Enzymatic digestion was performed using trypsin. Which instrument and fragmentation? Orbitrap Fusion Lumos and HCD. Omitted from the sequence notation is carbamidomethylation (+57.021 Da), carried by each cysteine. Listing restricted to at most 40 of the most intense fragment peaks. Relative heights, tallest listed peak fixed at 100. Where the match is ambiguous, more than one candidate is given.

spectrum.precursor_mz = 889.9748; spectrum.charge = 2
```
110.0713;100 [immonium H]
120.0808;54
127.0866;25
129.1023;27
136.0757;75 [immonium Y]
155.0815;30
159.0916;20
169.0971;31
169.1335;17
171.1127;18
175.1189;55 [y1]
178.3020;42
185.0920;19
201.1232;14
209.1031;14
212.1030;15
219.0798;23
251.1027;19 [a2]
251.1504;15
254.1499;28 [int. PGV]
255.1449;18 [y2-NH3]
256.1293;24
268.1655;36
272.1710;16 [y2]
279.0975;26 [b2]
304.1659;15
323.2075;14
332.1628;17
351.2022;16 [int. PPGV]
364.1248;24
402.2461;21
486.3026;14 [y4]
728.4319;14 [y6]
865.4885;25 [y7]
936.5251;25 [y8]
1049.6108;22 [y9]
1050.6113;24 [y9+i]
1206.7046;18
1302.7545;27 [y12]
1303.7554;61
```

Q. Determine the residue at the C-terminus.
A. Arginine, symbol R.

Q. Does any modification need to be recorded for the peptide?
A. Modifications to report: none.

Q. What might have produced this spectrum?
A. YDTPPGVLAHLETLPR - 99%

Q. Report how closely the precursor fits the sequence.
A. By calculation the m/z is 889.9754, which means an error of -0.7 ppm.